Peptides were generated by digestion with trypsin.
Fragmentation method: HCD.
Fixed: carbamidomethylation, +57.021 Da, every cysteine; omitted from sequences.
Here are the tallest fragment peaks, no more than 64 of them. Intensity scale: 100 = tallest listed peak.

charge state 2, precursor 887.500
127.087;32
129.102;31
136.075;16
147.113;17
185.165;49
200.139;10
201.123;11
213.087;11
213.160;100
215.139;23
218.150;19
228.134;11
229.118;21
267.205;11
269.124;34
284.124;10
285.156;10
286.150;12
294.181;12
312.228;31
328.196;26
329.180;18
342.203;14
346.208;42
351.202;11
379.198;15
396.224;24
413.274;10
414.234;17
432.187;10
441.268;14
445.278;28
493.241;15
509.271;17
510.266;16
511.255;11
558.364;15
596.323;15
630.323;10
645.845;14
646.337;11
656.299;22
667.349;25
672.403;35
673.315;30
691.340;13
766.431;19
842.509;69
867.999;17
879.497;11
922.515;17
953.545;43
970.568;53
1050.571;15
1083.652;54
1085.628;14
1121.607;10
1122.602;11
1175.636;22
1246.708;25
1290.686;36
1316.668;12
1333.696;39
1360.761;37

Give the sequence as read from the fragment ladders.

For the precursor at m/z 887.500 in charge state 2+, the neutral mass is 1772.985 Da.

The y ladder begins at 19.018 (water plus a proton) and is read from the C-terminus:
y1 147.113: +128.095 = K
y2 218.150: +71.037 = A
y3 346.208: +128.058 = Q
y4 445.278: +99.070 = V
y5 558.364: +113.086 = L/I
y6 672.403: +114.039 = N
y8 842.509: +170.106 = a gap (could be A + V, or G + L/I, in either order)
y9 970.568: +128.059 = Q
y10 1083.652: +113.084 = L/I
y11 1246.708: +163.056 = Y
y12 1360.761: +114.053 = N
From the last y ion to the whole peptide (MH+): 413.23 = a gap, left open

b-ion series, N-terminus onward, starting at 1.007 (a proton):
b(n) 414.234: +413.227 = a gap, left open
b(n) 691.340: +277.106 = a gap (could be N + Y, in either order)

Partial sequence: [gap 413.227]NYLQ[gap 170.106]NLVQAK. L = Leu or Ile.

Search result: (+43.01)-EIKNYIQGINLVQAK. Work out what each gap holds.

The gap of 413.227 is (+43.01)-EIK, calculated 413.227.
The gap of 170.106 is GI, calculated 170.106.
Whole peptide: calculated 1772.978 Da, measured 1772.985.

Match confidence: 85%
Could also be: EIK(+43.01)NYIQGINLVQAK 10%
Ion assignments (first sequence): 129.102 [y1-H2O] | 136.075 [Y immonium] | 147.113 [y1] | 200.139 [y2-H2O] | 201.123 [y2-NH3] | 218.150 [y2] | 285.156 [int(GIN)] | 328.196 [y3-H2O] | 329.180 [y3-NH3] | 346.208 [y3] | 396.224 [b3-H2O] | 414.234 [b3] | 445.278 [y4] | 510.266 [b4-H2O] | 511.255 [b4-NH3] | 558.364 [y5] | 672.403 [y6] | 691.340 [b5] | 842.509 [y8] | 953.545 [y9-NH3] | 970.568 [y9] | 1083.652 [y10] | 1246.708 [y11] | 1360.761 [y12]